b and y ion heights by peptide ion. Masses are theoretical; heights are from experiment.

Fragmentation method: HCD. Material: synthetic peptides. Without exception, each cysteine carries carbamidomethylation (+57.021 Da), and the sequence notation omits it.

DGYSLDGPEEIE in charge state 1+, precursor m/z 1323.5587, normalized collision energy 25
148.060	27	y1
261.145	22	y2
336.119	100	b3
390.187	57	y3
423.151	111	b4
519.230	16	y4
536.235	78	b5
616.282	999	y5
651.262	240	b6
673.304	949	y6
708.284	154	b7
788.331	394	y7
901.415	244	y8
934.379	260	b9
988.447	208	y9
1063.422	771	b10
1151.510	46	y10
1176.505	518	b11
1208.532	20	y11

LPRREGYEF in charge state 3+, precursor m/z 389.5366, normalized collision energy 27
166.086	365	y1
211.144	2	b2
262.177	6	b4++
326.698	18	b5++
355.209	91	b6++
367.245	2	b3
436.741	493	b7++
501.262	999	b8++
527.259	49	y8++
709.410	4	b6

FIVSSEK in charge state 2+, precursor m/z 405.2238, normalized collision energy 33
147.113	145	y1
261.160	162	b2
276.155	83	y2
363.187	183	y3
450.219	339	y4
549.288	999	y5
662.372	160	y6

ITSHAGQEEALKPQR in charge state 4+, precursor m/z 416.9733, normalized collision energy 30
175.119	65	y1
220.119	21	b4++
264.666	41	y4++
321.208	36	y5++
356.727	66	y6++
400.230	361	y3
421.248	45	y7++
455.241	560	y12+++
484.251	273	y13+++
485.769	43	y8++
517.934	999	y14+++
528.325	98	y4
569.280	45	b11++
578.309	177	y10++
613.828	289	y11++
641.409	48	y5
682.357	79	y12++
712.446	50	y6
841.489	53	y7
1024.469	45	b10

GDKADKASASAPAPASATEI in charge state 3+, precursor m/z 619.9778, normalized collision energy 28
132.102	275	y1
173.056	6	b2
261.145	166	y2
301.151	15	b3
362.192	136	y3
372.188	29	b4
387.193	7	b8++
422.712	26	b9++
433.229	12	y4
466.228	33	b10++
487.215	61	b5
501.746	195	b11++
520.261	23	y5
550.273	98	b12++
585.791	999	b13++
591.298	15	y6
615.310	32	b6
634.318	110	b14++
669.836	642	b15++
686.347	33	b7
686.359	33	y15++
688.351	76	y7
713.352	302	b16++
748.871	244	b17++
759.388	9	y8
773.379	31	b8
799.394	173	b18++
844.416	46	b9
856.441	22	y9
863.916	144	b19++
931.448	35	b10
1002.485	174	b11
1099.538	15	b12
1170.575	170	b13
1172.579	11	y13
1338.665	14	b15

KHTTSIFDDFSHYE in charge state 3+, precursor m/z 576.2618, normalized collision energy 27
148.060	134	y1
234.632	5	b4++
266.161	126	b2
278.148	42	b5++
311.124	141	y2
334.690	303	b6++
341.645	84	y5++
367.209	68	b3
399.159	51	y6++
408.224	278	b7++
448.183	244	y3
456.672	72	y7++
465.738	528	b8++
468.257	58	b4
523.251	313	b9++
530.206	456	y8++
535.215	542	y4
555.289	292	b5
586.748	21	y9++
596.785	42	b10++
668.373	884	b6
682.283	410	y5
708.831	73	b12++
790.362	29	b13++
797.310	564	y6
799.842	9	y13++
815.441	101	b7
912.337	999	y7
930.468	37	b8
1045.495	68	b9
1059.405	420	y8
1172.490	12	y9

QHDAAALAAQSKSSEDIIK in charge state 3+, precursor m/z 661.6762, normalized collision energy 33
147.113	958	y1
260.197	689	y2
266.125	216	b2
354.177	36	b7++
373.281	265	y3
381.152	37	b3
389.696	100	b8++
452.189	28	b4
460.258	104	y8++
488.308	138	y4
503.774	93	y9++
523.226	96	b5
567.804	87	y10++
594.263	252	b6
603.322	272	y11++
617.350	36	y5
638.841	309	y12++
695.383	209	y13++
704.383	236	y6
707.347	258	b7
730.901	343	y14++
748.360	90	b15++
766.420	340	y15++
778.384	150	b8
791.415	999	y7
801.938	269	y16++
805.874	29	b16++
849.421	162	b9
859.452	578	y17++
919.509	349	y8
1006.542	690	y9
1134.600	227	y10
1205.637	215	y11
1276.674	195	y12
1389.758	61	y13

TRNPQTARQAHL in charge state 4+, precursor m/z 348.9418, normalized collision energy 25
132.102	101	y1
186.603	28	b3++
235.130	64	b4++
258.156	247	b2
269.161	79	y2
341.189	995	y9+++
348.201	139	y6++
372.199	999	b3
398.725	808	y7++
431.237	74	y11+++
462.754	207	y8++
463.252	93	b8++
469.252	52	b4
511.281	80	y9++
695.395	27	y6

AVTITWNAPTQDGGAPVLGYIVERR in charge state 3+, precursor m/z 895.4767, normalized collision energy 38
166.114	10	y2++
171.113	478	b2
175.119	350	y1
272.160	492	b3
280.169	33	y4++
331.220	233	y2
385.245	28	b4
418.243	9	y6++
446.754	30	y7++
460.263	17	y3
486.292	60	b5
503.296	33	y8++
559.331	27	y4
601.356	132	y10++
636.875	40	y11++
665.385	38	y12++
672.415	20	y5
693.896	999	y13++
751.410	84	y14++
815.439	40	y15++
835.478	15	y6
857.452	30	b8
865.963	67	y16++
892.500	68	y7
914.489	519	y17++
950.008	163	y18++
1005.584	25	y8
1007.029	179	y19++
1100.069	105	y20++
1150.593	162	y21++
1201.705	59	y10
1207.135	23	y22++
1257.659	44	y23++
1386.785	67	y13
1501.812	15	y14

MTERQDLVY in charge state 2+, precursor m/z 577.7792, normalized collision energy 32
182.081	371	y1
233.095	35	b2
281.150	97	y2
381.166	193	b6++
437.708	18	b7++
518.239	41	b4
646.298	25	b5
761.325	999	b6
793.420	11	y6
874.409	911	b7
922.463	35	y7
973.477	320	b8
1023.511	37	y8

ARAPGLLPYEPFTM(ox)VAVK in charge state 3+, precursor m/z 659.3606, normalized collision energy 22
147.113	42	y1
246.181	13	y2
283.674	10	b6++
317.218	17	y3
340.216	99	b7++
388.742	216	b8++
406.223	10	y7++
453.257	15	b5
454.749	551	y8++
470.274	98	b9++
519.270	37	y9++
534.795	294	b10++
563.322	13	y5
566.341	207	b6
583.322	14	b11++
649.328	753	y11++
664.370	52	y6
679.425	999	b7
705.871	33	y12++
811.438	41	y7
839.450	13	y15++
865.950	15	b16++
874.968	12	y16++
908.491	519	y8
915.485	22	b17++
939.541	69	b9
1037.534	68	y9
1068.584	170	b10
1200.597	43	y10
1297.650	75	y11